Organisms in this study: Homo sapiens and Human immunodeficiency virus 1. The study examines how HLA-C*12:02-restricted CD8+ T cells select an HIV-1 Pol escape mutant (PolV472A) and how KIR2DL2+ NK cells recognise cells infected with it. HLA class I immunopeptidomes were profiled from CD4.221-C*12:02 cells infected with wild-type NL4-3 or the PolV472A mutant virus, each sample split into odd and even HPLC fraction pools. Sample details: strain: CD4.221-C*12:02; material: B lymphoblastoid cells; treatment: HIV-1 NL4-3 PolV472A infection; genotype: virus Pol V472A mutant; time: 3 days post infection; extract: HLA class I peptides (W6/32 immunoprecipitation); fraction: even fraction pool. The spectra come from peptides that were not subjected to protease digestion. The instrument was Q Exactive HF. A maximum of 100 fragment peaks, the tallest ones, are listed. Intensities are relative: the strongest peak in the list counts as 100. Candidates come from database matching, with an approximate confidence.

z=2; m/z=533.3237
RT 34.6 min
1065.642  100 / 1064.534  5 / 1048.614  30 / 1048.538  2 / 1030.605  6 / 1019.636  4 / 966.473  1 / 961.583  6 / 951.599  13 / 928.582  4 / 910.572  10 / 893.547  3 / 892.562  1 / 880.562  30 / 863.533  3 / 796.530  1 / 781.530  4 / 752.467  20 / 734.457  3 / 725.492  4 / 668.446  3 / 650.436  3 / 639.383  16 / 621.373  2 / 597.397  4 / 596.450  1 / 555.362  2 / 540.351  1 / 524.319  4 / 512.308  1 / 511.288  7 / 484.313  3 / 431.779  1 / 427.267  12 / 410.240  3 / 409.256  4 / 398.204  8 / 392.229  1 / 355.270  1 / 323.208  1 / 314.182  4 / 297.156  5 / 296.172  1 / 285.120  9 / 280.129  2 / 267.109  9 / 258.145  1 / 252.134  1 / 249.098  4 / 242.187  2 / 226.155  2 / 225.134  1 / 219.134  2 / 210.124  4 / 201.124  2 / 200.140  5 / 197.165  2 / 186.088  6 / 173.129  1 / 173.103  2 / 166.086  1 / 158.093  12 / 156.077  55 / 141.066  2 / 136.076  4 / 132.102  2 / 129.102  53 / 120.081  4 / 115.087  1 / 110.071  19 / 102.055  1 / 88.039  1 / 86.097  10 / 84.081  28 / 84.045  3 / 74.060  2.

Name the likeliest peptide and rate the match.
  NAKLKILEH (almost certain)

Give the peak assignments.
y1 = 156.077, y2 = 285.120, y3 = 398.204, y4 = 511.288, y5 = 639.383, y6 = 752.467, y7 = 880.562, y8 = 951.599, b2 = 186.088, b3 = 314.182, b4 = 427.267, b5 = 555.362, b6 = 668.446, b7 = 781.530, b8 = 910.572, y2-18 = 267.109, y5-18 = 621.373, y6-18 = 734.457, y7-17 = 863.533, y7-18^2 = 431.779, b3-18 = 296.172, b3-17 = 297.156, b4-18 = 409.256, b4-17 = 410.240, b6-18 = 650.436, b8-18 = 892.562, b8-17 = 893.547, a2 = 158.093, precursor-18^2 = 524.319, precursor = 1065.642, AK internal = 200.140, KL internal = 242.187, LKI internal = 355.270, KILE internal = 484.313, imm(E-18) = 84.045, imm(K-17) = 84.081, imm(L/I) = 86.097, imm(E) = 102.055, imm(H) = 110.071

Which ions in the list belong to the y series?
y1, y2, y3, y4, y5, y6, y7 and y8.

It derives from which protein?
Kinesin-like protein KIF26B (KIF26B, Q2KJY2, Homo sapiens), residues 2015 to 2023.

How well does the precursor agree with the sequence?
The theoretical value, m/z 533.3244, yields a relative error of -1.3 ppm.